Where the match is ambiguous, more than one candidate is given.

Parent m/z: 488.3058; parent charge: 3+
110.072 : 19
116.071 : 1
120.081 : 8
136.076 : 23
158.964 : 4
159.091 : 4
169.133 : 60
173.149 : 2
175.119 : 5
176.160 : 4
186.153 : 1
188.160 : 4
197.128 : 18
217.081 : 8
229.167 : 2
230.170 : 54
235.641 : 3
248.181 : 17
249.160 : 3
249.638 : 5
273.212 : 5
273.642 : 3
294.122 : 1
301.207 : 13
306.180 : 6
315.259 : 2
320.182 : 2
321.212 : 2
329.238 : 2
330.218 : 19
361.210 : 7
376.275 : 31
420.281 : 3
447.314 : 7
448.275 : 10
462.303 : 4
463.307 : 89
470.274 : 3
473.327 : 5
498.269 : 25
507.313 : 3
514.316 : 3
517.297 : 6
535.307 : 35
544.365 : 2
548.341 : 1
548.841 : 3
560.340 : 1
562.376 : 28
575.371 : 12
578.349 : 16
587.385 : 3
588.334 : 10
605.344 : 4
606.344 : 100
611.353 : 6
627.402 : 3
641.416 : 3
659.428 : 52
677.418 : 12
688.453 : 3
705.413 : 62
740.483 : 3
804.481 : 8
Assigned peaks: 376.275 y1, 463.307 y2, 562.376 y3, 659.428 y4, 330.218 y4++, 301.207 b1, 448.275 b2, 535.307 b3, 606.344 b4, 705.413 b5, 804.481 b6, 544.365 y3-H2O, 641.416 y4-H2O, 321.212 y4-H2O++, 740.483 y5-H2O, 517.297 b3-H2O, 588.334 b4-H2O, 273.212 a1, 420.281 a2, 507.313 a3, 578.349 a4, 677.418 a5, 169.133 VP-CO internal, 197.128 VP internal, 120.081 Imm-F, 230.170 whole tag
Peptide: (+229.16)-AFSAVVPVSK(+229.16)
ID confidence: high
Formula: C63[13C]8H117N13[15N]2O17 | Protein match: snRNA-activating protein complex subunit 1 (Snapc1, Q8K0S9) | Species: Mus musculus

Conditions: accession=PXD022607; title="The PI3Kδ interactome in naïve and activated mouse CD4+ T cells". Sample species: Mus musculus. Recorded for this sample: material: CD4+ T cell blasts; extract: streptavidin affinity purification; mixed: p110δ-AviTag vs control pull-down, unstimulated vs TCR-stimulated. Digestion of the proteins employed trypsin. These are HCD spectra acquired on Q Exactive Plus.